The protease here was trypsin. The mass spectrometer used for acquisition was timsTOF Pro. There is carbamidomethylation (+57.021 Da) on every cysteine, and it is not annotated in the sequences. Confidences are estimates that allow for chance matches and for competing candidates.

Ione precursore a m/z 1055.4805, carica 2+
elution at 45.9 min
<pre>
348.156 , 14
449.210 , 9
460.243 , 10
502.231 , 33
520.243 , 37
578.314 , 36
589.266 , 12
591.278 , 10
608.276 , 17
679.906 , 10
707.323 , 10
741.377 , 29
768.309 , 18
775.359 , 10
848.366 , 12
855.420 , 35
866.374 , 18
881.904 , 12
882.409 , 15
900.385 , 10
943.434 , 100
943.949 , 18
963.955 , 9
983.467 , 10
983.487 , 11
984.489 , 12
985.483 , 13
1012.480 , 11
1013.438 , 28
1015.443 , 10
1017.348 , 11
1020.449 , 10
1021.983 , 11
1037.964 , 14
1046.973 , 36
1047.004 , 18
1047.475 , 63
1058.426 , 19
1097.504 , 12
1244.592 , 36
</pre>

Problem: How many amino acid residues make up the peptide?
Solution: 18 residues in total.

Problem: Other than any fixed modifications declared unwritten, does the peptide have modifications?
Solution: No modification to report.

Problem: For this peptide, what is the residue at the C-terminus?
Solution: Lysine, written K.

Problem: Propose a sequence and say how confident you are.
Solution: SPYTASCVFNQNYTQTTK
Probability correct: 0.99

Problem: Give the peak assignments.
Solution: y5 at 578.314 | y6 at 741.377 | y7 at 855.420 | y8 at 983.487 | y10 at 1244.592 | y15(2+) at 881.904 | b3 at 348.156 | b4 at 449.210 | b5 at 520.243 | b8 at 866.374 | b9 at 1013.438 | y4-NH3 at 460.243 | b5-H2O at 502.231 | b6-H2O at 589.266 | b8-H2O at 848.366 | parent-NH3(2+) at 1046.973 | y15(2+) M+1 at 882.409 | y8 M+1 at 984.489 | parent-NH3(2+) M+1 at 1047.475